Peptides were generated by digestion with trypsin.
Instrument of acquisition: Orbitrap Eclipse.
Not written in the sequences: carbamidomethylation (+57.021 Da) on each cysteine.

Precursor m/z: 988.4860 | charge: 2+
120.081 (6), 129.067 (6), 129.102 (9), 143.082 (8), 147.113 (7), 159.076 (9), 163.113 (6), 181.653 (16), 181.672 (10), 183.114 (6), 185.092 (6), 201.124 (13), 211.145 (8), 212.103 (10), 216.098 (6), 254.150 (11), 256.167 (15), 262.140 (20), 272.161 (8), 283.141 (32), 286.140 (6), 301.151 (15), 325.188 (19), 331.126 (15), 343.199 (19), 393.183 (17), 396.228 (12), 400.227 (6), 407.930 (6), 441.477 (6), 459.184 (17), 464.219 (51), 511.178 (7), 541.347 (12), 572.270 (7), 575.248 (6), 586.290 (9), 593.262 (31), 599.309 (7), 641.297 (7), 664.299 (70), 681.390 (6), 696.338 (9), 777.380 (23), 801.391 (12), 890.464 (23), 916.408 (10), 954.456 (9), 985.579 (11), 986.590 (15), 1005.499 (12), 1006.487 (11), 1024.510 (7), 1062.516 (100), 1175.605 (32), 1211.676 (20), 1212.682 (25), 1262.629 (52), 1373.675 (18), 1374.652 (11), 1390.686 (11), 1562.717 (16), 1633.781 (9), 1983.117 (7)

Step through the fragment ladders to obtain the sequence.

Precursor m/z 988.4860 at 2+ works out to 1974.957 Da neutral mass.

The y series is read from the C-terminus and starts from water plus a proton (19.018):
y1 147.113: +128.095 = K
y2 262.140: +115.027 = D
y3 393.183: +131.043 = M
y4 464.219: +71.036 = A
y5 593.262: +129.043 = E
y6 664.299: +71.037 = A
y7 777.380: +113.081 = L/I
y8 890.464: +113.084 = L/I
y9 1005.499: +115.035 = D
y10 1062.516: +57.017 = G
y11 1175.605: +113.089 = L/I
y12 1262.629: +87.024 = S
y13 1390.686: +128.057 = Q
y15 1562.717: +172.031 = possibly D + G
MH+ - last y ion: 413.25 = an unresolved gap

b fragments, read from the N-terminus, starting with one proton (1.007):
b2 143.082: +142.075 = maybe A + A
b3 256.167: +113.085 = L/I
b4 343.199: +87.032 = S
b(n) 586.290: +243.091 = possibly D + Q, or E + N, or G + W

Joining the ladders at b 343.199 and y 1562.717: 71.06 = A

Sequence with mass gaps: [gap 142.075]LSA[gap 172.031]QSLGDLLAEAMDK. Mass does not tell L from I, so L stands for either.

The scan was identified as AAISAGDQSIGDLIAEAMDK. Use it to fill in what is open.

AA accounts for the 142.075 gap (calc. 142.074).
GD accounts for the 172.031 gap (calc. 172.048).
Its calculated mass is 1974.957 Da, and the precursor gives 1974.957.

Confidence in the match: 99%
Identified fragments:
m/z 129.07: int. AG
m/z 129.10: y1-H2O
m/z 143.08: b2
m/z 147.11: y1
m/z 159.08: int. SA
m/z 183.11: int. IS-H2O
m/z 201.12: int. IS
m/z 216.10: int. QS
m/z 254.15: int. AIS-H2O
m/z 256.17: b3
m/z 262.14: y2
m/z 272.16: int. AIS
m/z 286.14: int. IGD
m/z 325.19: b4-H2O
m/z 331.13: int. DQS
m/z 343.20: b4
m/z 393.18: y3
m/z 396.23: b5-H2O
m/z 464.22: y4
m/z 575.25: y5-H2O
m/z 586.29: b7
m/z 593.26: y5
m/z 664.30: y6
m/z 696.34: b8-H2O
m/z 777.38: y7
m/z 890.46: y8
m/z 954.46: b11-NH3
m/z 1005.50: y9
m/z 1062.52: y10
m/z 1175.61: y11
m/z 1262.63: y12
m/z 1373.68: y13-NH3
m/z 1390.69: y13
m/z 1562.72: y15
m/z 1633.78: y16